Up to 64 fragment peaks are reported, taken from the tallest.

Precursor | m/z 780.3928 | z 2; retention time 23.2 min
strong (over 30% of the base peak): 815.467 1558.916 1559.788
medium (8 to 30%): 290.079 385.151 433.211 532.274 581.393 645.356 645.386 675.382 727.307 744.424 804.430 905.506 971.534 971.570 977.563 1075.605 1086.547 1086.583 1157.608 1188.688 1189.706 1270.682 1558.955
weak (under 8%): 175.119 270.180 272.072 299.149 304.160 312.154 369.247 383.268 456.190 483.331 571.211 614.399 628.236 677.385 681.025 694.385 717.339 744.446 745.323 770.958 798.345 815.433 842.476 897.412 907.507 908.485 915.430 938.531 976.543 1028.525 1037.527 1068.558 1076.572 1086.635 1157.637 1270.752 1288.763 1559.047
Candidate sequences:
  EC(+57.02)LADGVAVLVEER: 99%
Mass error: +3.2 ppm | Bonds covered: 11 of 13 | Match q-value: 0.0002 | Residues whose order the peaks leave open: E1-C2, G6-V7
Marked peaks: [(175.119, "y1"), (304.160, "y2"), (433.211, "y3"), (532.274, "y4"), (645.356, "y5"), (744.424, "y6"), (815.467, "y7"), (971.534, "y9"), (1086.583, "y10"), (1157.608, "y11"), (1270.682, "y12"), (290.079, "b2"), (745.323, "b7"), (915.430, "b9"), (1028.525, "b10"), (1068.558, "y10-H2O"), (272.072, "b2-H2O"), (385.151, "b3-H2O"), (456.190, "b4-H2O"), (571.211, "b5-H2O"), (628.236, "b6-H2O"), (727.307, "b7-H2O"), (798.345, "b8-H2O"), (897.412, "b9-H2O"), (270.180, "internal VAV"), (383.268, "internal VAVL")]

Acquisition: Proteins were proteolysed with trypsin. Acquisition was done on TripleTOF 5600.